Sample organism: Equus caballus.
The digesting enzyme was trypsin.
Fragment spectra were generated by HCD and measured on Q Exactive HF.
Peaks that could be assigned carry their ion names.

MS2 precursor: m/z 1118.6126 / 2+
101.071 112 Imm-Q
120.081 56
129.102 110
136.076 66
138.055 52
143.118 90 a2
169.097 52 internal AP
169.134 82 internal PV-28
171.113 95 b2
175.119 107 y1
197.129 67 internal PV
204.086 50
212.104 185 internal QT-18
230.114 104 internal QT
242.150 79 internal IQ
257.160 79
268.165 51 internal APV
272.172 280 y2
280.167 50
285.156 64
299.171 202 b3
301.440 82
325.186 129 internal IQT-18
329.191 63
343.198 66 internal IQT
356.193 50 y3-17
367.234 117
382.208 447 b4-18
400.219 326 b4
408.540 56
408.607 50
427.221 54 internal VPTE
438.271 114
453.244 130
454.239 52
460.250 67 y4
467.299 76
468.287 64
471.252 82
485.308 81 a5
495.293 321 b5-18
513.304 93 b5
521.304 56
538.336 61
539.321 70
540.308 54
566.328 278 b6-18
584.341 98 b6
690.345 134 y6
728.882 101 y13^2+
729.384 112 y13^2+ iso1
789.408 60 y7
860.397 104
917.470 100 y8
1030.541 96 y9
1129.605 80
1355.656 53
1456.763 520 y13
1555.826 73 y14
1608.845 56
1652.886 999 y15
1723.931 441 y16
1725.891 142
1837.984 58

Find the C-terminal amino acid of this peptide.
R, that is, arginine.

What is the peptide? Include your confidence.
{"GIQTIAPVPTEVIQVTESTPR": "high, 99%"}

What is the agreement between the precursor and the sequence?
Referenced to the computed m/z of 1118.6128, the error is -0.2 ppm.